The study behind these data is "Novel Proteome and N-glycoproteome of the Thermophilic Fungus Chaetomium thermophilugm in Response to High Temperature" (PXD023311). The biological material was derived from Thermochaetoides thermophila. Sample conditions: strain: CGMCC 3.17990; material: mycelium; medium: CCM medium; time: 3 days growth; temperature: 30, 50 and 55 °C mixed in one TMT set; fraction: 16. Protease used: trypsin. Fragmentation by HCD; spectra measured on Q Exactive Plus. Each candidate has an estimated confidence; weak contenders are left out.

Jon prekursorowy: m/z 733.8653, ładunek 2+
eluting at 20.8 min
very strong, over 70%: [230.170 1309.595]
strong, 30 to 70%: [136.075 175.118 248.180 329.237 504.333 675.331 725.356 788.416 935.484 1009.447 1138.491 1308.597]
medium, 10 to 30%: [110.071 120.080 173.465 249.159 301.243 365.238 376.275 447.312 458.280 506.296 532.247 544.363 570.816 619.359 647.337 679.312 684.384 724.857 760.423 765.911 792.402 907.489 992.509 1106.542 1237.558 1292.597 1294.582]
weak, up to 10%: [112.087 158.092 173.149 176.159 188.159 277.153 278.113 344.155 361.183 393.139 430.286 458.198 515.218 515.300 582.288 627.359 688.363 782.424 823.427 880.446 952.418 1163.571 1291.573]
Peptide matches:
1) [TMT6plex]-VEGC[Carbamidomethyl]LFGNGER (high, 99%)
Modified residues: a TMT 6/10/11-plex tag on the N-terminus and carbamidomethylation on C4; Chemical formula: C59[13C]4H100N17[15N]O20S; Theoretical neutral mass: 1465.7187 Da; Error: -1.8 ppm; Explained intensity: 56%; Bonds covered: 10 of 10; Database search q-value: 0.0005; Source protein: 2-isopropylmalate synthase (CTHT_0012270, G0S142); Protein positions: 273-283; Neutral mass: 1465.716 Da
Annotation: intact tag 230.170, y10 1138.491, y9 1009.447, y1 175.118, b5 788.416, b1 329.237, b4 675.331, b6 935.484, precursor-NH3++ 725.356, a1 301.243, b2 458.280, b10 1292.597, imm F 120.080, precursor-H2O++ 724.857, b7 992.509, a5 760.423, b8 1106.542, y5 532.247, y7 792.402, y6 679.312, a4 647.337, a6 907.489, y1-NH3 158.092, y3-NH3 344.155, y4-NH3 458.198, b9 1163.571, a2 430.286, y5-NH3 515.218, b3 515.300, imm R-NH3 112.087, y8 952.418, y3 361.183